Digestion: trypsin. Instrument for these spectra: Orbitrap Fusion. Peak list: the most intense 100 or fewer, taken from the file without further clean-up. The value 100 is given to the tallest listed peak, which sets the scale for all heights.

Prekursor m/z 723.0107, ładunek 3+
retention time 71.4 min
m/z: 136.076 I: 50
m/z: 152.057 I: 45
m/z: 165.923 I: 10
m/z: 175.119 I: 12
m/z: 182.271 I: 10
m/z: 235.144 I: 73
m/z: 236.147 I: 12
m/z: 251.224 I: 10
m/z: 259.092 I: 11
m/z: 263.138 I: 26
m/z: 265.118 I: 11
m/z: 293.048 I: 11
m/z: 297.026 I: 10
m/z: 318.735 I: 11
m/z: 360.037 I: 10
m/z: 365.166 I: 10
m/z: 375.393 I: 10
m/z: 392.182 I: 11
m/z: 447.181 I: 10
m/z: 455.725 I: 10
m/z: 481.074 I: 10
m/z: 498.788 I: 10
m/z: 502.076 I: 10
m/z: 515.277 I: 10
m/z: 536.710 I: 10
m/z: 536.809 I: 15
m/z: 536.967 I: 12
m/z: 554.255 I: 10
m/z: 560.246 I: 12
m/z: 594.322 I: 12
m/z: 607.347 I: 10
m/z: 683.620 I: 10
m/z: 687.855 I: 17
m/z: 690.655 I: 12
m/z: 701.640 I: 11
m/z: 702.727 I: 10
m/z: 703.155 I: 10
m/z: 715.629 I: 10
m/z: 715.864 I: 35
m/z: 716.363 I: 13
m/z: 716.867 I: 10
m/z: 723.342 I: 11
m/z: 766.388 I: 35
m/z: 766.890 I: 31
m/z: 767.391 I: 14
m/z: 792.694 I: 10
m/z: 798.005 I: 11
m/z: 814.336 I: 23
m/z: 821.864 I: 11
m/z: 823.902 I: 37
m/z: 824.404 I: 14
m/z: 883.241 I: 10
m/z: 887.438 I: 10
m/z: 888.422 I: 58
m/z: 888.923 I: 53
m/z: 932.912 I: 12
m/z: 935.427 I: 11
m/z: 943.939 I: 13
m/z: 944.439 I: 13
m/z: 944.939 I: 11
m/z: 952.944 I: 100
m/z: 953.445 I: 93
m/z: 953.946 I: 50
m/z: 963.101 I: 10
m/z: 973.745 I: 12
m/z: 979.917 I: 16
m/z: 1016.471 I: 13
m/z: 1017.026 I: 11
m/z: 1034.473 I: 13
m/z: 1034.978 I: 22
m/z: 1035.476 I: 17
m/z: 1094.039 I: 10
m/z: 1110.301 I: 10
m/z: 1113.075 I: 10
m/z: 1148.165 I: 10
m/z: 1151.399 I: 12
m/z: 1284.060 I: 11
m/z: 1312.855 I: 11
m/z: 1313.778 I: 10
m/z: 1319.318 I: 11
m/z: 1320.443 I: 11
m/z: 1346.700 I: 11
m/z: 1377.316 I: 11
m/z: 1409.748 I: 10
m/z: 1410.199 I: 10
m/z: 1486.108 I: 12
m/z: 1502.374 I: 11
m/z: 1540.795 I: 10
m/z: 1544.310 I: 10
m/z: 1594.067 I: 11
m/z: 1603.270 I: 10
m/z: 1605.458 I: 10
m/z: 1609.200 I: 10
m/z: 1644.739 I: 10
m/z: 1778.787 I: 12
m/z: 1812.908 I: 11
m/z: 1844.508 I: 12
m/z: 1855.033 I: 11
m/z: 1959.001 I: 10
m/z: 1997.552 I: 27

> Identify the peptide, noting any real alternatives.
1) VYEEDTGGEDTVRDEILAR (confident)

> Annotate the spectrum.
  175.119 y1
  536.809 y9++
  594.322 y10++
  715.864 y13++
  766.388 y14++
  823.902 y15++
  888.422 y16++
  952.944 y17++
  1034.473 y18++
  263.138 b2
  392.182 b3
  943.939 y17-H2O++
  235.144 a2
  136.076 imm(Y)
  236.147 a2 isotope
  716.363 y13++ isotope
  716.867 y13++ 2nd isotope
  766.890 y14++ isotope
  767.391 y14++ 2nd isotope
  824.404 y15++ isotope
  888.923 y16++ isotope
  944.439 y17-H2O++ isotope
  944.939 y17-H2O++ 2nd isotope
  953.445 y17++ isotope
  953.946 y17++ 2nd isotope
  1034.978 y18++ isotope
  1035.476 y18++ 2nd isotope